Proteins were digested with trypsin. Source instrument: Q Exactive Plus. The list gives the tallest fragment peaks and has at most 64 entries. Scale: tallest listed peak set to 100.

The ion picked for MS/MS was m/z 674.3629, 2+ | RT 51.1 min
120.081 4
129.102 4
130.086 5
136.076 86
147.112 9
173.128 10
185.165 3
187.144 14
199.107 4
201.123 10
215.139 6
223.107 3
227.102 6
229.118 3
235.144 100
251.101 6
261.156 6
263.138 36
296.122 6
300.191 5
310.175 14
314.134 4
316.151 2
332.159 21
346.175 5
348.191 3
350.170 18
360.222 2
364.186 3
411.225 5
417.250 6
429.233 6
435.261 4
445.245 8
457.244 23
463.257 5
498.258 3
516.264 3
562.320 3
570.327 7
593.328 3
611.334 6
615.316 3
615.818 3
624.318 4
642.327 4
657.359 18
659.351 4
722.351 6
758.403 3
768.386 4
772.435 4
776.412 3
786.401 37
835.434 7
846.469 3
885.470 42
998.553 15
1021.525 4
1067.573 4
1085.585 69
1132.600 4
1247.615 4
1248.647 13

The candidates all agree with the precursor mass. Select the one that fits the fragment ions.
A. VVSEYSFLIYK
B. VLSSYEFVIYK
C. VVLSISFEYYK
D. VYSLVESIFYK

Option D: VYSLVESIFYK. Matched b and y ions by option: 3 for A, 4 for B, 3 for C and 14 for D.

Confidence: very high
Peaks accounted for:
* 147.11 = y1+
* 310.18 = y2+
* 457.24 = y3+
* 570.33 = y4+
* 657.36 = y5+
* 786.40 = y6+
* 885.47 = y7+
* 998.55 = y8+
* 1085.59 = y9+
* 1248.65 = y10+
* 263.14 = b2+
* 350.17 = b3+
* 463.26 = b4+
* 562.32 = b5+
* 129.10 = y1-H2O+
* 130.09 = y1-NH3+
* 768.39 = y6-H2O+
* 1067.57 = y9-H2O+
* 615.82 = y10-H2O++
* 332.16 = b3-H2O+
* 445.25 = b4-H2O+
* 235.14 = a2+
* 435.26 = a4+
* 173.13 = internal SL-CO
* 201.12 = internal SL
* 223.11 = internal YS-CO
* 229.12 = internal VE
* 251.10 = internal YS
* 300.19 = internal SLV
* 316.15 = internal VES
* 346.18 = internal YSL-H2O
* 348.19 = internal SIF
* 364.19 = internal YSL
* 429.23 = internal SLVE
* 120.08 = F immonium
* 136.08 = Y immonium
Likely co-fragmented peptide: QAALFAGLPESVIC[Carbamidomethyl]TTVNK, charge 3, m/z 673.69; its peaks: y2+ 261.16, y3+ 360.22, b7+ 659.35, y6+ 722.35, b8+ 772.44, y7+ 835.43